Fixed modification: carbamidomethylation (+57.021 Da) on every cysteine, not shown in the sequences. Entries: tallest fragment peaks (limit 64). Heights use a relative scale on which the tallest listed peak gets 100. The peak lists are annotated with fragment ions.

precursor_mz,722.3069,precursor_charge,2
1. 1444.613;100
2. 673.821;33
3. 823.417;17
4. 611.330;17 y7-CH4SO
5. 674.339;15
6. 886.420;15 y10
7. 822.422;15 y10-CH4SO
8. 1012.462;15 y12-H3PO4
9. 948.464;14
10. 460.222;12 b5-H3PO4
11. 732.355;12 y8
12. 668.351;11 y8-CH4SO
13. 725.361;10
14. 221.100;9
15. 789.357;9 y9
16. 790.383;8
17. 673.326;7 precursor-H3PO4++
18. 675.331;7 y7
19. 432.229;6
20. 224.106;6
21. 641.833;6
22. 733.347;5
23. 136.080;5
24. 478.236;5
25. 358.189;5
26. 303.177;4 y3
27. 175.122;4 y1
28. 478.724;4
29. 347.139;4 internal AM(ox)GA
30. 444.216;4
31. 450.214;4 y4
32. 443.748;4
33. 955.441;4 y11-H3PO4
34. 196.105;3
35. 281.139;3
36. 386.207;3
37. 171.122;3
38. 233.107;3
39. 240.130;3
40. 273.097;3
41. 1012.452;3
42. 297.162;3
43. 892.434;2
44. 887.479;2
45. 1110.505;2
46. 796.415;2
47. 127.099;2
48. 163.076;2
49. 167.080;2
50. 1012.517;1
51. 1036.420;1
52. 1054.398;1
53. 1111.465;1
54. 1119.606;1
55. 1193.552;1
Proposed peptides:
- YGLGS(ph)PGGPGAM(ox)GAR (confidence 99%)
Mass error: -1.5 ppm; Share of listed intensity explained: 31%; Observed mass: 1442.599 Da; Residues the ladder does not order: Y1-S5, P9-A11, G13-A14

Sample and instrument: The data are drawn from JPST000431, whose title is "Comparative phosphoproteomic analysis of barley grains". The study asks how abscisic acid signalling through protein phosphorylation changes during after-ripening, when barley seed dormancy is lost. Phosphoproteomes of embryos from barley grains were compared. Recorded for this sample: organism: Hordeum vulgare; material: seed embryo; extract: phosphopeptide enrichment (HAMMOC). Digestion enzyme: trypsin. Analysis was carried out on TripleTOF 5600.